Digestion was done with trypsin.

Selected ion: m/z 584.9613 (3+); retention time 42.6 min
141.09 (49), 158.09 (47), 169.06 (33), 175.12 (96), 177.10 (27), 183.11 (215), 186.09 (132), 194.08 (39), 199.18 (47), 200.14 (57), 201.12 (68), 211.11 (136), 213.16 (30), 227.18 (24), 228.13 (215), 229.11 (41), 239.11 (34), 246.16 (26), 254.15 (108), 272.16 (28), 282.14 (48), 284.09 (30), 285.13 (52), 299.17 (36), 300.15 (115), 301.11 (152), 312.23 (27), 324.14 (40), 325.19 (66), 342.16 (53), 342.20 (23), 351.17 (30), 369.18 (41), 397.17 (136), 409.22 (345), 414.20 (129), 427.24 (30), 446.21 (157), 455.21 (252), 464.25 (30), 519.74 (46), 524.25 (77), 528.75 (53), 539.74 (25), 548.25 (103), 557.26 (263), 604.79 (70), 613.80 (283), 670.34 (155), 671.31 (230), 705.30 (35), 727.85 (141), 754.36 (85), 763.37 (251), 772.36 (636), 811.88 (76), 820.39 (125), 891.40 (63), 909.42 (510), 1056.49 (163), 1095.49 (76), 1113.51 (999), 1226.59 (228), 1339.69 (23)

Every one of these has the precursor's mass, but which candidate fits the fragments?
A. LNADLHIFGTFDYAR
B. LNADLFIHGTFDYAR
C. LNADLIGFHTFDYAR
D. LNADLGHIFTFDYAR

C. In terms of matched b and y ions, the counts are 17 for A, 17 for B, 23 for C and 17 for D.

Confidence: high
Annotation:
y1-NH3	158.09
y1	175.12
int NA	186.09
int LI-CO	199.18
a2	200.14
b2-NH3	211.11
int LI	227.18
b2	228.13
int HT	239.11
y2	246.16
b3-NH3	282.14
int FH	285.13
b3	299.17
int ADL	300.15
int NAD	301.11
int GFH	342.16
int DLI	342.20
b4-NH3	397.17
y3	409.22
b4	414.20
y7-H2O++	446.21
y7++	455.21
y8-H2O++	519.74
y4	524.25
y8++	528.75
y9-H2O++	548.25
y9++	557.26
y10-H2O++	604.79
y10++	613.80
y11++	670.34
y5	671.31
y12++	727.85
b13++	754.36
y13++	763.37
y6	772.36
y14-NH3++	811.88
y14++	820.39
y7-H2O	891.40
y7	909.42
y8	1056.49
y9-H2O	1095.49
y9	1113.51
y10	1226.59
y11	1339.69